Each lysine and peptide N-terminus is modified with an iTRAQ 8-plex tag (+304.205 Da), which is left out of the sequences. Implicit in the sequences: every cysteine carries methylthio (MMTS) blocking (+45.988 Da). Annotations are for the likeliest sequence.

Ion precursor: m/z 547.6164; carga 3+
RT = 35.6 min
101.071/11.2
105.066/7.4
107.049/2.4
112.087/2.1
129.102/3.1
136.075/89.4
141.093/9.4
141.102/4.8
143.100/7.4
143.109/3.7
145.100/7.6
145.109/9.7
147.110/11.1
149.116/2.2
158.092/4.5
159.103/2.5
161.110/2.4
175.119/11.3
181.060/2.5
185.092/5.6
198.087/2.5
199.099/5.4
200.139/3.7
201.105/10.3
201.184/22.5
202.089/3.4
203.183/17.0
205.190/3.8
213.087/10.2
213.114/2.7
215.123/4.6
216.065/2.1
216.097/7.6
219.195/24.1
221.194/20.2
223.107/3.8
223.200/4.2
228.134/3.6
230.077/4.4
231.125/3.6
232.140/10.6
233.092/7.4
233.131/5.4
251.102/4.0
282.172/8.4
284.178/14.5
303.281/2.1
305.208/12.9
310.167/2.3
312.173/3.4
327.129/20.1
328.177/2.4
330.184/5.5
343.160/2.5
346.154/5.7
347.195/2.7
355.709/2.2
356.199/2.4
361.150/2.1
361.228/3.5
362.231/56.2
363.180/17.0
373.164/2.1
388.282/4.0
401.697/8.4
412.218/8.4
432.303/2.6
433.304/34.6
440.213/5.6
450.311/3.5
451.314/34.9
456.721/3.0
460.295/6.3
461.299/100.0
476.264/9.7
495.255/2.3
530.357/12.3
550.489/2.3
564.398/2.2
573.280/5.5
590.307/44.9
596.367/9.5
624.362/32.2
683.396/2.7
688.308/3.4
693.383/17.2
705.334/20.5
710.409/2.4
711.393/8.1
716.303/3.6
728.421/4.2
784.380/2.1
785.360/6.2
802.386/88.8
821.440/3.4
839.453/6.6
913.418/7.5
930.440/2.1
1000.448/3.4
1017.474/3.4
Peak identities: 175.119 is y1, 232.140 is y2, 363.180 is y3, 476.264 is y4, 590.307 is y5, 705.334 is y6, 802.386 is y7, 401.697 is y7++, 930.440 is y8, 1017.474 is y9, 362.231 is b1, 461.299 is b2, 624.362 is b3, 711.393 is b4, 839.453 is b5, 158.092 is y1-NH3, 346.154 is y3-NH3, 573.280 is y5-NH3, 688.308 is y6-NH3, 784.380 is y7-H2O, 785.360 is y7-NH3, 913.418 is y8-NH3, 456.721 is y8-H2O++, 1000.448 is y9-NH3, 693.383 is b4-H2O, 821.440 is b5-H2O, 433.304 is a2, 596.367 is a3, 185.092 is internal-PD-CO, 198.087 is internal-SQ-H2O, 200.139 is internal-NI-CO, 213.087 is internal-PD, 216.097 is internal-SQ, 223.107 is internal-YS-CO, 228.134 is internal-NI, 230.077 is internal-DN, 233.092 is internal-YS-H2O, 251.102 is internal-YS, 327.129 is internal-PDN, 343.160 is internal-DNI, 440.213 is internal-PDNI, 101.071 is imm(Q), 112.087 is imm(R-NH3), 136.075 is imm(Y)
Sequence: GVYSQPDNIMGR [0.99]
PTMs: only the fixed ones; Elemental formula: C63[13C]7H113N20[15N]O22S; Monoisotopic mass: 1639.8295 Da; Precursor mass error: -1.3 ppm; Intensity explained: 66%; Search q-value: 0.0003; Order not shown by the fragments: none

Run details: The sample was prepared from Triticum aestivum. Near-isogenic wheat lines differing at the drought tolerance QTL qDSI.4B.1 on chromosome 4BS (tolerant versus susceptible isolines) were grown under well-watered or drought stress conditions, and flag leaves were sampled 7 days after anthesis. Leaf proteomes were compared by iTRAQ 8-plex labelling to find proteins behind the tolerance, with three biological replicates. Sample conditions: strain: near-isogenic line pair qDSI.4B.1-8; material: flag leaf; time: 7 days after anthesis; fraction: 8. Cleavage enzyme: trypsin. Instrument = Q Exactive HF.